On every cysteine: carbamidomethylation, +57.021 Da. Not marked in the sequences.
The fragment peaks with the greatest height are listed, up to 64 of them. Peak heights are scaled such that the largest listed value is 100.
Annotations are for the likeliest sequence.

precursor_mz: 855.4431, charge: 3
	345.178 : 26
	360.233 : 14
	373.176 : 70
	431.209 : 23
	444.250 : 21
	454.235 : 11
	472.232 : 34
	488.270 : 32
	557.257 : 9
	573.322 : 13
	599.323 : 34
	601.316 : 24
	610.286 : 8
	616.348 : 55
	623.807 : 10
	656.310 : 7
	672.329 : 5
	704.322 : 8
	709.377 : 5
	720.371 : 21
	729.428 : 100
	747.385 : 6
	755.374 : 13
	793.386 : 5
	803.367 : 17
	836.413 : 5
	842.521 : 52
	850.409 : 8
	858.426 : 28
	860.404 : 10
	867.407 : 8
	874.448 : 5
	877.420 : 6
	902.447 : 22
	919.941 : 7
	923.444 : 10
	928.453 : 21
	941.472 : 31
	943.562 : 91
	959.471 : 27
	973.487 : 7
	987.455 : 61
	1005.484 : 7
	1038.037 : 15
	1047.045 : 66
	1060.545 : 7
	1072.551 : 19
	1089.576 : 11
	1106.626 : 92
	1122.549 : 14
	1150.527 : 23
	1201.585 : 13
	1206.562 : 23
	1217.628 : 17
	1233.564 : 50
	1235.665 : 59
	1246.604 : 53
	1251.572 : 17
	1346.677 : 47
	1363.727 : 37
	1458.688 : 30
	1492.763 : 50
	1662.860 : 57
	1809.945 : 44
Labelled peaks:
* 345.178 = a4
* 373.176 = b4
* 431.209 = internal PWF
* 454.235 = b5-H2O
* 599.323 = y5-NH3
* 601.316 = internal PWFGI
* 616.348 = y5
* 729.428 = y6
* 755.374 = b7
* 842.521 = y7
* 874.448 = a8
* 902.447 = b8
* 943.562 = y8
* 959.471 = b9
* 1038.037 = y17-H2O++
* 1047.045 = y17++
* 1072.551 = b10
* 1106.626 = y9
* 1201.585 = b11
* 1235.665 = y10
* 1363.727 = y11
* 1458.688 = b13
* 1492.763 = y12
* 1662.860 = y14
* 1809.945 = y15
Proposed sequence: VSGEVPWFGIEQEYTLLQQNVK
Assignment confidence: 99%
Modified residues: none | Calculated monoisotopic mass: 2563.2959 Da | Precursor mass error: +4.5 ppm | Cleavages seen: 13 of 21 | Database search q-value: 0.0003

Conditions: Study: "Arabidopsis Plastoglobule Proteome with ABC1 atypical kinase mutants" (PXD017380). The origin of the sample is Arabidopsis thaliana. Recorded for this sample: strain: Col-0; time: 2.5 weeks growth; medium: soil, 16 hour photoperiod. The proteins underwent trypsin digestion. Instrument = Q Exactive.